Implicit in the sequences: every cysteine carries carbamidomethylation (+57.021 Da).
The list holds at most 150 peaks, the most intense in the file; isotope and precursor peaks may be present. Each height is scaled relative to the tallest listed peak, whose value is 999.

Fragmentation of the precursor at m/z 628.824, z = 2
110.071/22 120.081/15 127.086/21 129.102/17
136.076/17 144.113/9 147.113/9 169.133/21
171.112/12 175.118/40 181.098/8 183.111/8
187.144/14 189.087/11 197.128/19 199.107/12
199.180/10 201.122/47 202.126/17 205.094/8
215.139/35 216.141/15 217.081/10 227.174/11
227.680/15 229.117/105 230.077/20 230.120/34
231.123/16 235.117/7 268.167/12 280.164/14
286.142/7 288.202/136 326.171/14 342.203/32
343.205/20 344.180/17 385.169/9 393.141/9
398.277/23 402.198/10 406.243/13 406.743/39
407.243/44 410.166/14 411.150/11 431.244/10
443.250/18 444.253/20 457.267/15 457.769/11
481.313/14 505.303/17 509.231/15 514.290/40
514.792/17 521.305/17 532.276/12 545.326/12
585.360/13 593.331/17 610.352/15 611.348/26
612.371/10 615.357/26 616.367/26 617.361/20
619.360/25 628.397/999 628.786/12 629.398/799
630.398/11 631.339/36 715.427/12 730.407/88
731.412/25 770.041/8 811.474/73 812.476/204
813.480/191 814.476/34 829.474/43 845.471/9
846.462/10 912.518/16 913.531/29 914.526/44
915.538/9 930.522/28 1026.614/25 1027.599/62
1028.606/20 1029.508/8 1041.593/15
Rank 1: DNPTVVVEDLR
Conf.: 99%
Next best: none
Formula: C53H89N15O20
Share of listed intensity explained: 13%
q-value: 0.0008
Organism: Homo sapiens
Order taken from the database: D1-N2, E8-D9
Peak assignments:
- 175.118: y(1)
- 230.077: b(2)
- 288.202: y(2)
- 410.166: b(4)-H2O
- 411.150: b(4)-NH3
- 509.231: b(5)-H2O
- 514.290: y(9)(2+)
- 514.792: y(9)(2+) 13C
- 532.276: y(4)
- 631.339: y(5)
- 730.407: y(6)
- 731.412: y(6) 13C
- 829.474: y(7)
- 912.518: y(8)-H2O
- 930.522: y(8)

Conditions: The origin of the sample is Homo sapiens. Recorded for this sample: material: colon biopsy tissue; clinical group: severe ulcerative colitis; treatment: none (no infliximab history). The proteins were cleaved with trypsin. MS/MS on Orbitrap Exploris 480, fragmentation by HCD.